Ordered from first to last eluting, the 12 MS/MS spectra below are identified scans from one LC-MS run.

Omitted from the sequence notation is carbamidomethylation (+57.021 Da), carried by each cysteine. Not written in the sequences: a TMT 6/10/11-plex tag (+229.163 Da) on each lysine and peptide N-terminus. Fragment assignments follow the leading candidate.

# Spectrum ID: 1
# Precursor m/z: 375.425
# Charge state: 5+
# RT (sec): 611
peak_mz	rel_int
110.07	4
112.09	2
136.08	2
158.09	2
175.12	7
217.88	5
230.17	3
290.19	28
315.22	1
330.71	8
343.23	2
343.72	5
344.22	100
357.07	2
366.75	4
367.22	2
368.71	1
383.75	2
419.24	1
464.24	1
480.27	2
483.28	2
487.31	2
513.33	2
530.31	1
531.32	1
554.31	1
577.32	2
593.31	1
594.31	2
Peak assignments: 175.12 is y1, 315.22 is y3(2+), 383.75 is y4(2+), 419.24 is b6(2+), 483.28 is b8(2+), 554.31 is b10(2+), 158.09 is y1-NH3, 110.07 is Imm-H, 112.09 is Imm-R-NH3, 230.17 is intact tag
ID: APGRPEAGAAHKPR, 90%
Modifications: only the fixed ones
Formula: C76[13C]8H139N25[15N]2O21
Theoretical neutral mass: 1872.0848 Da
Cleavages seen: 5 of 13
Protein's organism: Rattus norvegicus
Order not shown by the fragments: A1-E6, A7-G8, K12-P13

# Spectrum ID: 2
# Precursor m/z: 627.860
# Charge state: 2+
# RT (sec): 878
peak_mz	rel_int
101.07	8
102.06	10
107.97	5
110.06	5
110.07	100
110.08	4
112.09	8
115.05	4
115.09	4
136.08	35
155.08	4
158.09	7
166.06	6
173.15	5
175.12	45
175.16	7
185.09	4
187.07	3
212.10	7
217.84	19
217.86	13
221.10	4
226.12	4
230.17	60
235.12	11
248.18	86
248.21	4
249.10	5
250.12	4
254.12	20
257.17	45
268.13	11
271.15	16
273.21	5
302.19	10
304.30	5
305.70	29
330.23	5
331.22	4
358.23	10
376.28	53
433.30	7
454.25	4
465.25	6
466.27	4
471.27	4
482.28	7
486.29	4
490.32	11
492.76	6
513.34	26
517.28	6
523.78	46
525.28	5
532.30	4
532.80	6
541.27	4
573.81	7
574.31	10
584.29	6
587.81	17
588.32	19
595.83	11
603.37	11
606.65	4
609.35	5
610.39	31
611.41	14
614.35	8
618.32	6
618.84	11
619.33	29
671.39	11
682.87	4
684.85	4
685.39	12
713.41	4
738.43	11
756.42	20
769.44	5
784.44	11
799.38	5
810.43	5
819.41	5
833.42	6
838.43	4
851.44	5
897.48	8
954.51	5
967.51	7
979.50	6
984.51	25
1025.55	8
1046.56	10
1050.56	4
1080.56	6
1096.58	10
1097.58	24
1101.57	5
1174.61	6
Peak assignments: 175.12 is y1, 769.44 is y7, 897.48 is y8, 358.23 is b1, 486.29 is b2, 614.35 is b3, 685.39 is b4, 756.42 is b5, 967.51 is b7, 158.09 is y1-NH3, 482.28 is y4-NH3, 330.23 is a1, 101.07 is Imm-Q, 112.09 is Imm-R-NH3, 230.17 is intact tag
ID: QQQAAPNLR, 90%
Modifications: only the fixed ones
Formula: C50[13C]4H92N17[15N]O16
Theoretical neutral mass: 1253.7043 Da
Cleavages seen: 7 of 8
Protein's organism: Rattus norvegicus
Order not shown by the fragments: P6-N7

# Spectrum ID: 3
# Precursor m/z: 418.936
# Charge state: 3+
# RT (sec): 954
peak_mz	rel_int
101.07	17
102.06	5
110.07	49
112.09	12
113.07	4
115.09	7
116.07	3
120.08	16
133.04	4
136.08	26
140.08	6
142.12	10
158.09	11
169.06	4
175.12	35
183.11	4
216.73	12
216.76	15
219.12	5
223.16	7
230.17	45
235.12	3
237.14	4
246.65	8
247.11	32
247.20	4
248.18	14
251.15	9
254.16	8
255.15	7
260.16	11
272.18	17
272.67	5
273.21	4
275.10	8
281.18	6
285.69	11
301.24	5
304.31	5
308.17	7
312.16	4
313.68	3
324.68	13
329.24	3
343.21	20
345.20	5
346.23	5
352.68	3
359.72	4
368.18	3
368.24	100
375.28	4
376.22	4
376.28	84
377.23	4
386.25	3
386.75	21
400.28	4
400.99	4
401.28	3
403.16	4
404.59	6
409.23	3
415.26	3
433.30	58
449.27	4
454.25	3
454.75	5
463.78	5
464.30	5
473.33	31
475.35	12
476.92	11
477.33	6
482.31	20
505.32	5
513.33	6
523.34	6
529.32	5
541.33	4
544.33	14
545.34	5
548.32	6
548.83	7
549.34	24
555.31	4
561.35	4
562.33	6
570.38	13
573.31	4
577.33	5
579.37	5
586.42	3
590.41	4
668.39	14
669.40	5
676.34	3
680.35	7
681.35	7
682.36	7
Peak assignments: 376.28 is y1, 473.33 is y2, 570.38 is y3, 285.69 is y3(2+), 463.78 is y6(2+), 329.24 is b1, 400.28 is b2, 529.32 is b3, 343.21 is b4(2+), 668.39 is b4-NH3, 301.24 is a1, 102.06 is Imm-E, 112.09 is Imm-R-NH3, 230.17 is intact tag
ID: VAERPPK, 99%
Modifications: only the fixed ones
Formula: C51[13C]8H101N13[15N]2O14
Theoretical neutral mass: 1253.7862 Da
Cleavages seen: 6 of 6
Protein's organism: Rattus norvegicus
Order not shown by the fragments: none

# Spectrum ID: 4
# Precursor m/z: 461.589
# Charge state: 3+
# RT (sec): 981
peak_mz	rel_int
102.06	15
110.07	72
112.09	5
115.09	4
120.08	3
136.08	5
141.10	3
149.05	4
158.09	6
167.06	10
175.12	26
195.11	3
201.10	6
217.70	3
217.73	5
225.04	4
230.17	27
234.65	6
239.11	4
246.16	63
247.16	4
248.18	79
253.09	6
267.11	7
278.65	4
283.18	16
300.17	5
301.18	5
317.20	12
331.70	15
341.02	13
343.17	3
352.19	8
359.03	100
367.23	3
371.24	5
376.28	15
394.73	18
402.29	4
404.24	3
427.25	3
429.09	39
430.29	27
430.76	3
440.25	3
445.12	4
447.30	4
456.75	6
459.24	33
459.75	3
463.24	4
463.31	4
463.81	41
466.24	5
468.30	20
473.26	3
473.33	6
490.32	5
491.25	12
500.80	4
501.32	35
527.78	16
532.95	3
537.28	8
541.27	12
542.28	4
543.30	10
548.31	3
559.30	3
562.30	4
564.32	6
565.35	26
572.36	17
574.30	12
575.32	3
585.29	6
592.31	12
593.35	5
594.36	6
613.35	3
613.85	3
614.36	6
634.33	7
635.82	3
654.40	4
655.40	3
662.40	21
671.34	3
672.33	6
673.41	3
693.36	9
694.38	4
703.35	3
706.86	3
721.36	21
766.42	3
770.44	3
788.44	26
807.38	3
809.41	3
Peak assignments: 175.12 is y1, 371.24 is y3, 468.30 is y4, 234.65 is y4(2+), 565.35 is y5, 283.18 is y5(2+), 662.40 is y6, 331.70 is y6(2+), 317.20 is b1, 404.24 is b2, 592.31 is b4, 721.36 is b5, 158.09 is y1-NH3, 574.30 is b4-H2O, 703.35 is b5-H2O, 564.32 is a4, 693.36 is a5, 102.06 is Imm-E, 112.09 is Imm-R-NH3, 230.17 is intact tag
ID: SSSTEPPPPVR, 99%
Modifications: only the fixed ones
Formula: C57[13C]4H100N15[15N]O20
Theoretical neutral mass: 1381.7404 Da
Cleavages seen: 8 of 10
Order not shown by the fragments: S3-T4, P9-V10

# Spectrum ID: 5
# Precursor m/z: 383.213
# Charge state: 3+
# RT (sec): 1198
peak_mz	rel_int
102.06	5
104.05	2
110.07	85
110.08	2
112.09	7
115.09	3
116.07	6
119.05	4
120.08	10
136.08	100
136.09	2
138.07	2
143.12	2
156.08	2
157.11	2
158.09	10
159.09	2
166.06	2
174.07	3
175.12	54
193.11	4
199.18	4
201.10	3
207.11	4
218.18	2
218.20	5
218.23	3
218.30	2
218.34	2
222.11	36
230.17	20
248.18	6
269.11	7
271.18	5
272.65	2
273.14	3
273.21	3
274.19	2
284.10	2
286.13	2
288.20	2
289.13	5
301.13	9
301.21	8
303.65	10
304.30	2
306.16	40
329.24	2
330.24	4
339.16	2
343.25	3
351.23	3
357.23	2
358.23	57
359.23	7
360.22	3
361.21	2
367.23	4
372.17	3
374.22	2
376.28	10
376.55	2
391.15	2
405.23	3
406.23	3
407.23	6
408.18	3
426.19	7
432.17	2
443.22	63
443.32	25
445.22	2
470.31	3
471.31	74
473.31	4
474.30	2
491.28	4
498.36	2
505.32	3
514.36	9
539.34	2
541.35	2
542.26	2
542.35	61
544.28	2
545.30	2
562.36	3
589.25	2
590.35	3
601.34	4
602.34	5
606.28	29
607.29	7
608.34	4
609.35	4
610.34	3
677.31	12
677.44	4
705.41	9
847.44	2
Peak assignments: 175.12 is y1, 306.16 is y2, 443.22 is y3, 222.11 is y3(2+), 606.28 is y4, 303.65 is y4(2+), 339.16 is y5(2+), 301.21 is b1, 358.23 is b2, 471.31 is b3, 542.35 is b4, 705.41 is b5, 157.11 is y1-H2O, 158.09 is y1-NH3, 289.13 is y2-NH3, 426.19 is y3-NH3, 589.25 is y4-NH3, 273.21 is a1, 330.24 is a2, 443.32 is a3, 514.36 is a4, 269.11 is int(HM), 301.13 is int(YH), 372.17 is int(AYH), 432.17 is int(YHM), 104.05 is Imm-M, 110.07 is Imm-H, 112.09 is Imm-R-NH3, 136.08 is Imm-Y, 230.17 is intact tag
ID: AGLAYHMR, 99%
Modifications: only the fixed ones
Formula: C48[13C]4H83N14[15N]O12S
Theoretical neutral mass: 1146.6171 Da
Cleavages seen: 7 of 7
Protein's organism: Rattus norvegicus
Order not shown by the fragments: none

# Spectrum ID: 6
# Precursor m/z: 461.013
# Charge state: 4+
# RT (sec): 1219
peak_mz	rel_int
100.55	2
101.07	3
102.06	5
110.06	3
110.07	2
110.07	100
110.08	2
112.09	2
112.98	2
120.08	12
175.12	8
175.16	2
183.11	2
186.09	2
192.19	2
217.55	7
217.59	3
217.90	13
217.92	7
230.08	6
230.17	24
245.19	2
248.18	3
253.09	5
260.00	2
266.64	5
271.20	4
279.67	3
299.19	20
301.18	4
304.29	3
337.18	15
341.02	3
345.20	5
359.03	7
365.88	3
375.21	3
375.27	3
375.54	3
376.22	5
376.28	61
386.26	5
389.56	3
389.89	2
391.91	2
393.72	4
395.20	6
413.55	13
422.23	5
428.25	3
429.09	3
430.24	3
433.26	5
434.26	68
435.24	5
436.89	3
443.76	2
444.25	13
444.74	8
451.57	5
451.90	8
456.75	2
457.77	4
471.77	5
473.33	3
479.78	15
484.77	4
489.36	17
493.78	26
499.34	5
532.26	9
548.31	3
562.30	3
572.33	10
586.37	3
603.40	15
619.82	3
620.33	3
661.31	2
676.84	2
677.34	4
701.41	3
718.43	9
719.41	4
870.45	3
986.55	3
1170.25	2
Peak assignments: 376.28 is y1, 489.36 is y2, 245.19 is y2(2+), 603.40 is y3, 718.43 is y4, 428.25 is y5(2+), 279.67 is b3(2+), 337.18 is b4(2+), 393.72 is b5(2+), 444.25 is b6(2+), 986.55 is b7, 493.78 is b7(2+), 562.30 is b8(2+), 375.21 is b8(3+), 619.82 is b9(2+), 413.55 is b9(3+), 676.84 is b10(2+), 451.57 is b10(3+), 586.37 is y3-NH3, 701.41 is y4-NH3, 870.45 is b6-NH3, 435.24 is b6-H2O(2+), 484.77 is b7-H2O(2+), 456.75 is prec-NH3(4+), 230.08 is int(DN), 253.09 is int(HD), 110.07 is Imm-H, 112.09 is Imm-R-NH3, 230.17 is intact tag, 451.90 is b10(3+) 13C, 620.33 is b9(2+) 13C
ID: GRDDITVHDNIK, 99%
Modifications: only the fixed ones
Formula: C73[13C]8H135N21[15N]2O25
Theoretical neutral mass: 1840.0209 Da
Cleavages seen: 9 of 11
Order not shown by the fragments: G1-D3

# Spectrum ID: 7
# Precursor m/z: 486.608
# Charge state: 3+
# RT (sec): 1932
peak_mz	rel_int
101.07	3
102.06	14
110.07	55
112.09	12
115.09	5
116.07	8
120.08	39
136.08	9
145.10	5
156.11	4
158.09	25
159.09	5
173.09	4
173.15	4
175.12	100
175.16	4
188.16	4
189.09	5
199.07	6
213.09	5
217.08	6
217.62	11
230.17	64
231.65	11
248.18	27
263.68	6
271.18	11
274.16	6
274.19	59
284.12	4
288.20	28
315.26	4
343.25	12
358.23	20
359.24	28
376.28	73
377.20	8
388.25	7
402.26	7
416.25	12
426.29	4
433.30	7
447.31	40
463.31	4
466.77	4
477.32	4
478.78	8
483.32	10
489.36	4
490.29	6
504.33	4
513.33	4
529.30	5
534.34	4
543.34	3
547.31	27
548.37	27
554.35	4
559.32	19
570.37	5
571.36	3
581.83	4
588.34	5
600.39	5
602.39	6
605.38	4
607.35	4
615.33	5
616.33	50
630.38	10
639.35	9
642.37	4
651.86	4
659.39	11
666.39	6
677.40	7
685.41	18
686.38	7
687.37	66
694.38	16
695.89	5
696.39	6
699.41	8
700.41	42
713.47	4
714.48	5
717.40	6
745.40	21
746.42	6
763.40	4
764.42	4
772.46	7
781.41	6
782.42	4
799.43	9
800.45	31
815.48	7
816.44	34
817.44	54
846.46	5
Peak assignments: 376.28 is y1, 447.31 is y2, 548.37 is y3, 677.40 is y4, 377.20 is b1, 490.29 is b2, 547.31 is b3, 694.38 is b4, 781.41 is b5, 659.39 is y4-H2O, 746.42 is y5-H2O, 483.32 is b3-CH4SO, 529.30 is b3-H2O, 630.38 is b4-CH4SO, 763.40 is b5-H2O, 846.46 is b6-CH4SO, 666.39 is a4, 102.06 is Imm-E, 120.08 is Imm-F, 230.17 is intact tag
ID: M(ox)IGFSETAK, 99%
Modifications: oxidation on M1
Formula: C59[13C]8H110N12[15N]2O19S
Theoretical neutral mass: 1456.8001 Da
Cleavages seen: 8 of 8
Protein's organism: Rattus norvegicus
Order not shown by the fragments: none

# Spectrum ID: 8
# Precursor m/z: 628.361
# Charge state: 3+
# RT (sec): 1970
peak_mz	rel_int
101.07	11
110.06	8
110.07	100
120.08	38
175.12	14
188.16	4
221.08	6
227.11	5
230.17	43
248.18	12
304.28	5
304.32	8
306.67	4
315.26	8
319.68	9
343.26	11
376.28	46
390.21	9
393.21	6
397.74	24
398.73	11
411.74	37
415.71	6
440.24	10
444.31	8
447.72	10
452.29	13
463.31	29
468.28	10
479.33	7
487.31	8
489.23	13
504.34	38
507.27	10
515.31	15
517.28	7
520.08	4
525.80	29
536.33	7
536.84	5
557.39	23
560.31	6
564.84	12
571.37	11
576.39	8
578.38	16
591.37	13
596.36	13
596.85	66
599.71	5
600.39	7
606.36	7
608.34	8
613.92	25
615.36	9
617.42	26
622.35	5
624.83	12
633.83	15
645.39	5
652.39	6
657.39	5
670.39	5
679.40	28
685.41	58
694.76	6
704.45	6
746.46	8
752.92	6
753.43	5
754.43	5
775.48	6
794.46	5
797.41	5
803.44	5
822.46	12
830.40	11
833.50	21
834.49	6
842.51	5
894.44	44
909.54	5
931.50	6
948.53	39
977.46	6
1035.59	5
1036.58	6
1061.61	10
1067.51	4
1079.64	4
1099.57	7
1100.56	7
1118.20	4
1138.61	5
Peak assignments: 376.28 is y1, 504.34 is y2, 617.42 is y3, 746.46 is y4, 833.50 is y5, 948.53 is y6, 1061.61 is y7, 343.26 is b1, 571.37 is b3, 685.41 is b4, 822.46 is b5, 411.74 is b5(2+), 468.28 is b6(2+), 525.80 is b7(2+), 633.83 is b9(2+), 487.31 is y2-NH3, 600.39 is y3-NH3, 931.50 is y6-NH3, 517.28 is b7-NH3(2+), 560.31 is b8-H2O(2+), 624.83 is b9-H2O(2+), 315.26 is a1, 622.35 is prec-H2O(3+), 101.07 is Imm-Q, 110.07 is Imm-H, 230.17 is intact tag
ID: LVENHLDSEIQK, 99%
Modifications: only the fixed ones
Formula: C77[13C]8H141N19[15N]2O26
Theoretical neutral mass: 1882.0566 Da
Cleavages seen: 10 of 11
Protein's organism: Rattus norvegicus
Order not shown by the fragments: V2-E3

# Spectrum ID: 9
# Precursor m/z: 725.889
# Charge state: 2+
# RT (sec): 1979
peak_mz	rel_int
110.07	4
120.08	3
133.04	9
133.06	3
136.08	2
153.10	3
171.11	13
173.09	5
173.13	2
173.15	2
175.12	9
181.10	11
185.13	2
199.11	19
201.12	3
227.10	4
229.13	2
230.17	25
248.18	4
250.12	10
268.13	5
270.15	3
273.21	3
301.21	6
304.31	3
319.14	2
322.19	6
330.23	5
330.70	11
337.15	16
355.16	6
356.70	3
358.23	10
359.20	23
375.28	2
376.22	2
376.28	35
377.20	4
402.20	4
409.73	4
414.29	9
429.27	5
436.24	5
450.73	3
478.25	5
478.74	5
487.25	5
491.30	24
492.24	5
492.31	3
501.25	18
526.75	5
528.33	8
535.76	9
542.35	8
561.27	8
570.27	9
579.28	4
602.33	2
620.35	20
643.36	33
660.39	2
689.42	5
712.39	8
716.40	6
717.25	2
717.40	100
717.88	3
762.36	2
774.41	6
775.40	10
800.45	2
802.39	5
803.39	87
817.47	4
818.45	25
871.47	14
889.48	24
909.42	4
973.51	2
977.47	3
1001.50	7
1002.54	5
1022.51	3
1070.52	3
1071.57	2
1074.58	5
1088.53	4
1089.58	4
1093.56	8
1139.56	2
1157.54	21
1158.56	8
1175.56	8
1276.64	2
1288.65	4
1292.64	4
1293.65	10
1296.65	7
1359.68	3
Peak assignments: 175.12 is y1, 377.20 is y3, 762.36 is y6, 909.42 is y7, 1022.51 is y8, 1093.56 is y9, 358.23 is b1, 429.27 is b2, 542.35 is b3, 689.42 is b4, 817.47 is b5, 1074.58 is b7, 229.13 is y2-NH3, 800.45 is b5-NH3, 330.23 is a1, 120.08 is Imm-F, 230.17 is intact tag
ID: QALFQQEMAR, 90%
Modifications: only the fixed ones
Formula: C60[13C]4H104N17[15N]O18S
Theoretical neutral mass: 1449.7601 Da
Cleavages seen: 7 of 9
Protein's organism: Rattus norvegicus
Order not shown by the fragments: Q6-E7, M8-A9
Likely co-fragmented peptide: AINDCPTSSLATPEDK/3 at m/z 726.38, with 376.28 is y1, 414.29 is b2, 491.30 is y2, 528.33 is b3, 620.35 is y3, 643.36 is b4, 717.40 is y4, 803.39 is b5, 818.45 is y5, 889.48 is y6, 1001.50 is b7, 1088.53 is b8, 1175.56 is b9, 1288.65 is b10, 1359.68 is b11

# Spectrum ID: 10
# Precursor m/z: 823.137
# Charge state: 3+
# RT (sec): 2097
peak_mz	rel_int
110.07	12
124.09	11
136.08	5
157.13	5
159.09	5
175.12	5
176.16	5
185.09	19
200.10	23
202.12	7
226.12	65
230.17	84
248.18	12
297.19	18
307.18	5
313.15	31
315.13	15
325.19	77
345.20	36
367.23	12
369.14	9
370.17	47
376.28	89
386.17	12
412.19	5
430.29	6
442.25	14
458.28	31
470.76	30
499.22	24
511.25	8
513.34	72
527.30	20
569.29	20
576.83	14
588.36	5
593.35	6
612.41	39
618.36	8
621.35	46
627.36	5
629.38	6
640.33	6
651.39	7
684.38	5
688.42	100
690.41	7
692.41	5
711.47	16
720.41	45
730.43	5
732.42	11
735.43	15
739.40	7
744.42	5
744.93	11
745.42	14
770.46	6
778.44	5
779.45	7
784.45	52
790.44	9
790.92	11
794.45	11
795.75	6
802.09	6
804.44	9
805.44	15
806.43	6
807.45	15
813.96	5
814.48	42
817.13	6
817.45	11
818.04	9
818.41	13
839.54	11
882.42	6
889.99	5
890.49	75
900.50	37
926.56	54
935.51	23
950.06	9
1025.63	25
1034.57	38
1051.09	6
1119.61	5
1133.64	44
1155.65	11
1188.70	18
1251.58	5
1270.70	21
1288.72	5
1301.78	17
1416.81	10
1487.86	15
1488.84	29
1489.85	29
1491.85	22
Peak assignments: 376.28 is y1, 688.42 is y4, 900.50 is y6, 629.38 is y7(2+), 950.06 is y13(2+), 1051.09 is y15(2+), 367.23 is b1, 569.29 is b3, 640.33 is b4, 739.40 is b5, 784.45 is b10(2+), 890.49 is b12(2+), 770.46 is y9-NH3(2+), 817.13 is prec-H2O(3+), 817.45 is prec-NH3(3+), 313.15 is int(PSQ), 110.07 is Imm-H, 159.09 is Imm-W, 230.17 is intact tag
ID: HSDAVATWLKPDPSQK, 99%
Modifications: only the fixed ones
Formula: C103[13C]12H182N25[15N]3O31
Theoretical neutral mass: 2466.3839 Da
Cleavages seen: 8 of 15
Protein's organism: Rattus norvegicus
Order not shown by the fragments: S2-D3, A6-L9, P11-D12, P13-Q15
Likely co-fragmented peptide: DLYVSQVVHK/2 at m/z 823.49, with 458.28 is b2, 513.34 is y2, 612.41 is y3, 621.35 is b3, 711.47 is y4, 720.41 is b4, 839.54 is y5, 926.56 is y6, 935.51 is b6, 1025.63 is y7, 1034.57 is b7, 1133.64 is b8, 1188.70 is y8, 1270.70 is b9, 1301.78 is y9

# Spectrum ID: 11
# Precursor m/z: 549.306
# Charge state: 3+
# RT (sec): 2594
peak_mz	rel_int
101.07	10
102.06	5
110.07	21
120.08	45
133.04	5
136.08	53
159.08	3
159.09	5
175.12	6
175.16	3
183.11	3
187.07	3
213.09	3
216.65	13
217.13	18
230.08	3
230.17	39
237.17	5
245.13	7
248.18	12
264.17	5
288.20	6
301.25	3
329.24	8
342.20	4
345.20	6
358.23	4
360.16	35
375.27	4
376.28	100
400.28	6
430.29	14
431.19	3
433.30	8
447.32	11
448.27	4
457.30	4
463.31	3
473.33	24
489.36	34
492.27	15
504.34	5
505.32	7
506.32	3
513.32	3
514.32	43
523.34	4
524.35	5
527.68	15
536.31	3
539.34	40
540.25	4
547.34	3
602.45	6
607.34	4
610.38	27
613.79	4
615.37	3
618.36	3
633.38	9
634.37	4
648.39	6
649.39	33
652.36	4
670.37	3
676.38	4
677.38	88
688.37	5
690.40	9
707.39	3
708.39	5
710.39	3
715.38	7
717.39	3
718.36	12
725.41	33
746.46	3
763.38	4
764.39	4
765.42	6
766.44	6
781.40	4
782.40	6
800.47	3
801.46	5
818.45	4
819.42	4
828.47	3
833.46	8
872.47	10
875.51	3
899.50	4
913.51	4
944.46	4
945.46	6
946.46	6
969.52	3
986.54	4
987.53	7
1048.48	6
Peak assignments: 376.28 is y1, 539.34 is y2, 610.38 is y3, 725.41 is y4, 872.47 is y5, 969.52 is y6, 329.24 is b1, 400.28 is b2, 457.30 is b3, 514.32 is b4, 677.38 is b5, 707.39 is y4-H2O, 301.25 is a1, 649.39 is a5, 159.08 is int(DA-CO), 187.07 is int(DA), 217.13 is int(PF-CO), 245.13 is int(PF), 360.16 is int(PFD), 431.19 is int(PFDA), 120.08 is Imm-F, 136.08 is Imm-Y, 230.17 is intact tag
ID: VAGGYPFDAYK, 99%
Modifications: only the fixed ones
Formula: C73[13C]8H118N14[15N]2O20
Theoretical neutral mass: 1644.8917 Da
Cleavages seen: 10 of 10
Protein's organism: Rattus norvegicus
Order not shown by the fragments: none

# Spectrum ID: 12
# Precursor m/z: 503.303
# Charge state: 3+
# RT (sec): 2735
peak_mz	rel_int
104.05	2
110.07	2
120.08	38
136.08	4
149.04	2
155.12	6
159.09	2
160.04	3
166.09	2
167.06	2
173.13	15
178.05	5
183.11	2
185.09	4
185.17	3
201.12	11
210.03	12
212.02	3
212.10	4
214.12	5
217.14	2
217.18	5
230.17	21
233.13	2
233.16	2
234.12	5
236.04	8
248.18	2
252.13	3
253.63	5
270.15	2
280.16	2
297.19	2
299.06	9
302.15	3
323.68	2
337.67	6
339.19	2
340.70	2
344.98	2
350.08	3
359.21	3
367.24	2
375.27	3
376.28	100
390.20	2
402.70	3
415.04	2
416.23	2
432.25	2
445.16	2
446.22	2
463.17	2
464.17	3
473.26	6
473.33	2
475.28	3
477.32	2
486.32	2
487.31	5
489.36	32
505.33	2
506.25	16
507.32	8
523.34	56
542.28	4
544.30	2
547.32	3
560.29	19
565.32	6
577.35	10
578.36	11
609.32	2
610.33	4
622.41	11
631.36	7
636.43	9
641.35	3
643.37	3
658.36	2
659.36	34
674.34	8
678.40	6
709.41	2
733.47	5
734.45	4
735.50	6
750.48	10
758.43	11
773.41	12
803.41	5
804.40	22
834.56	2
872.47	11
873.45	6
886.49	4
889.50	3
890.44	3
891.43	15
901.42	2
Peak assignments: 376.28 is y1, 523.34 is y2, 622.41 is y3, 735.50 is y4, 834.56 is y5, 359.21 is b1, 506.25 is b2, 674.34 is b4, 773.41 is b5, 886.49 is b6, 709.41 is b5-CH4SO, 104.05 is Imm-M, 120.08 is Imm-F, 230.17 is intact tag
ID: EM(ox)PAVLVFK, 99%
Modifications: oxidation on M2
Formula: C65[13C]8H120N12[15N]2O17S
Theoretical neutral mass: 1506.8886 Da
Cleavages seen: 7 of 8
Order not shown by the fragments: P3-A4

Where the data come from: The material is from Rattus norvegicus. Protease: trypsin. Instrument: Q Exactive HF, HCD.